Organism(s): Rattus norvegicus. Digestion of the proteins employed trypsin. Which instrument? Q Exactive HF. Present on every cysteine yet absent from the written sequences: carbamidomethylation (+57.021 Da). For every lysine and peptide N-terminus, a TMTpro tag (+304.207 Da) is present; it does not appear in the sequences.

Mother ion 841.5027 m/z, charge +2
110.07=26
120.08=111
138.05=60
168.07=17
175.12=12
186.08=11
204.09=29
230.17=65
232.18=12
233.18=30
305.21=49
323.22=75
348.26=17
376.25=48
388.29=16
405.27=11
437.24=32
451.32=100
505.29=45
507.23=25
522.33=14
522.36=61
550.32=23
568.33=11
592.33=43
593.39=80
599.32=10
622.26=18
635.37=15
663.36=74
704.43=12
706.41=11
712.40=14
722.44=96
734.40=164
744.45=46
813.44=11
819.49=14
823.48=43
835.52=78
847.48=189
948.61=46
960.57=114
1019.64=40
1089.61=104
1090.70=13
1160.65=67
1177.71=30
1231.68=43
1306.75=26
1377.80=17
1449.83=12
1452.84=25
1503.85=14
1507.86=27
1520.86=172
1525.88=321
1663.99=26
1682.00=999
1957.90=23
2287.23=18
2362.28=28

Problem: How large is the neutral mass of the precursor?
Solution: 1680.991 Da, found by subtracting 1.00728 from the m/z and multiplying the difference by 2.

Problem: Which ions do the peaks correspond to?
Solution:
tag ion: 305.21
a1: 348.26
b1: 376.25
y1: 451.32
b2: 505.29
y2: 522.36
b3: 592.33
y3: 593.39
a4: 635.37
b4: 663.36
y4-H2O: 704.43
a5: 706.41
y4: 722.44
b5: 734.40
a6: 819.49
y5: 835.52
b6: 847.48
y6: 948.61
b7: 960.57
y7: 1019.64
b8: 1089.61
b9: 1160.65
y9: 1177.71
b10: 1231.68
y10: 1306.75
p: 1682.00

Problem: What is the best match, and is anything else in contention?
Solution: AESAALIEAAK
Confidence: firm
Lower-ranked matches: none in contention

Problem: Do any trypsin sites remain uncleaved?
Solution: None present.